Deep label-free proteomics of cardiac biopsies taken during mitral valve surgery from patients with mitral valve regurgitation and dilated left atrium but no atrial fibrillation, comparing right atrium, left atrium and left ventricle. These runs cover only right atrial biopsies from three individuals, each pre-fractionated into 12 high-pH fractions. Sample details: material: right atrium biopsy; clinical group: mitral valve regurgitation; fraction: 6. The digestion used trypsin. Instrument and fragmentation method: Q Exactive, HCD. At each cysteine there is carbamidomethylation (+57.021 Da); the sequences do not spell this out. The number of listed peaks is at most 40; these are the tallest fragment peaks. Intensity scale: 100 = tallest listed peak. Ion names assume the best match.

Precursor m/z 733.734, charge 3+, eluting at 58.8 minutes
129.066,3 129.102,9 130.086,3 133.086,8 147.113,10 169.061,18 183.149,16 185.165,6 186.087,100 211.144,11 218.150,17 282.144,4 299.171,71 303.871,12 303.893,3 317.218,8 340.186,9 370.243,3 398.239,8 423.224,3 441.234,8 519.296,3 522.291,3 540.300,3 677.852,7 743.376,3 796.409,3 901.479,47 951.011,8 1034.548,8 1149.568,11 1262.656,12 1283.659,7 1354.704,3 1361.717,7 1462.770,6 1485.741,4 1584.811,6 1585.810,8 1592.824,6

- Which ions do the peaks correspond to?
  y1 +K 147.113
y2 +A 218.150
y3 +V 317.218
y5 +AM 519.296
y9 1034.548
y10 +D 1149.568
y11 +L 1262.656
y12 +V 1361.717
y13 +T 1462.770
y14^2 +E 796.409
y16^2 +PL 901.479
y17^2 +V 951.011
b2 +GQ 186.087
b3 +L 299.171
b4 +V 398.239
y1-H2O 129.102
y1-NH3 130.086
b2-NH3 169.061
b3-NH3 282.144
a4 370.243
internal PL-CO 183.149
internal PL 211.144
internal PLE 340.186
internal PLET 441.234
internal PLETV 540.300

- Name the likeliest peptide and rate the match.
    GQLVPLETVLDMLRDAMVAK, 99%

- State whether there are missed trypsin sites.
  Missed cleavage count: 1; located after R14.

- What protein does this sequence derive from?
  Adenylate kinase isoenzyme 1 (AK1, P00568), residues 64 to 83.